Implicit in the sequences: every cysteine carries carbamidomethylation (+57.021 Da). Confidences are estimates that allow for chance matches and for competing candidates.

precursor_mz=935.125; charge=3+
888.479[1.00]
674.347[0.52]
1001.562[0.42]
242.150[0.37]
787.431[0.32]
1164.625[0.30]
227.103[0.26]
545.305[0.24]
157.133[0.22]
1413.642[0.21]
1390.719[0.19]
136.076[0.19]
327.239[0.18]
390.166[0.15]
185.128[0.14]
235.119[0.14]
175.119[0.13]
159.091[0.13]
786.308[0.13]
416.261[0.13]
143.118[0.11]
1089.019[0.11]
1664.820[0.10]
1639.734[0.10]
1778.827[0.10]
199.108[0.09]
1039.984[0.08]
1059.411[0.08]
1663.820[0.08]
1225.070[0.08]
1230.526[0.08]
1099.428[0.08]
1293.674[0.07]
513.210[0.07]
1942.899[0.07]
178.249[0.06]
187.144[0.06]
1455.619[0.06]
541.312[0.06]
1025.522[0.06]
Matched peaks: imm(Y) (136.076); a(2)+ (157.133); imm(W) (159.091); y(1)+ (175.119); b(2)+ (185.128); internal-EP-CO (199.108); internal-EP (227.103); internal-PH (235.119); b(3)+ (242.150); internal-PEY (390.166); y(3)+ (416.261); internal-PHYN(+0.98) (513.210); b(5)+ (541.312); y(4)+ (545.305); y(5)+ (674.347); y(6)+ (787.431); y(7)+ (888.479); y(8)+ (1001.562); b(9)+ (1025.522); y(17)++ (1039.984); y(9)+ (1164.625); y(20)++ (1225.070); y(10)+ (1293.674); y(11)+ (1390.719); b(13)+ (1413.642); b(15)+ (1639.734); y(14)+ (1663.820); y(14)+ iso1 (1664.820)
What it could be: {"ALGIWSPHYN(+0.98)GSEPEYITIEELQR": "probable, 95%"}
Molecular formula: C127H187N31O41 | Monoisotopic mass: 2802.3501 Da | Cleavages seen: 17 of 23 | Neutral mass: 2802.353 Da | Order not fixed by the main ion series: A1-L2, S6-P7, H8-Y9, G11-E13, L22-Q23

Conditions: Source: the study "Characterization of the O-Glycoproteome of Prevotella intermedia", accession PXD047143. The analysed material came from Prevotella intermedia ATCC 25611 = DSM 20706. Experimental condition: strain: ATCC 25611. Proteins were proteolysed with trypsin. Recorded on Orbitrap Fusion Lumos.